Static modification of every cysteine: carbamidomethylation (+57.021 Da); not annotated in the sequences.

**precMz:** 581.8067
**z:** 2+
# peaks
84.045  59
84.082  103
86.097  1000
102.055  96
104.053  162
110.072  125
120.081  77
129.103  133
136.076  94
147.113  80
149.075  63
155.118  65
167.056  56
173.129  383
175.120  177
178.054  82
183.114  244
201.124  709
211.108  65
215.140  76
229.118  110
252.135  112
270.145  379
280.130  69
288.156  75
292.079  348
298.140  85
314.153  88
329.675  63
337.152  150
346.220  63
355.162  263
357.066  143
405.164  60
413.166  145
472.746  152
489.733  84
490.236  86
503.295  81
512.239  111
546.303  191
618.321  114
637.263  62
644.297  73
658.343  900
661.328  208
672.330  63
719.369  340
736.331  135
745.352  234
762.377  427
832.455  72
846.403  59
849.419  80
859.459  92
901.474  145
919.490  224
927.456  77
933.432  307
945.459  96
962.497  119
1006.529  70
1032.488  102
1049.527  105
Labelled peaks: {"y1": 175.12, "y2": 346.22, "y4": 546.30, "y5": 661.33, "y6": 762.38, "y8": 962.50, "y9": 1049.53, "b2": 201.12, "b3": 288.16, "y5-NH3": 644.30, "y6-NH3": 745.35, "y8-NH3": 945.46, "y8-H2O++": 472.75, "b2-H2O": 183.11, "b3-H2O": 270.15, "a2": 173.13, "int. LT": 215.14, "Imm-E-H2O": 84.05, "Imm-L/I": 86.10, "Imm-E": 102.06}
Shortlist:
* LSSLTDAEK(+43.01)R | 90%
Modifications: carbamylation on K9 | Elemental formula: C47H83N15O19 | Monoisotopic mass: 1161.5990 Da | Error: -0.1 ppm | Intensity explained: 45% | Cleavages seen: 8 of 9 | Neutral mass: 1161.599 Da | Residues the ladder does not order: A7-E8

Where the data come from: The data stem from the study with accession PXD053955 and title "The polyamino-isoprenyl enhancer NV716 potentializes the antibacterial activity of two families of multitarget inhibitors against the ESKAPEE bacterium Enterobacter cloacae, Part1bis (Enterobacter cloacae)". The sample analysed here came from Enterobacter cloacae. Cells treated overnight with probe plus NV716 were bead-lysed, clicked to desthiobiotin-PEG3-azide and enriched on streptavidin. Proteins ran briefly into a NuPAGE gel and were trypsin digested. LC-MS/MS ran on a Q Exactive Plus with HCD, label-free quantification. Recorded for this sample: strain: ATCC 23355; material: cell lysate; extract: streptavidin enrichment of click-labelled proteins. Protease used: trypsin. Instrument of acquisition: Q Exactive Plus. Processing: isotope clusters collapsed and converted to charge 1; other peaks left as measured.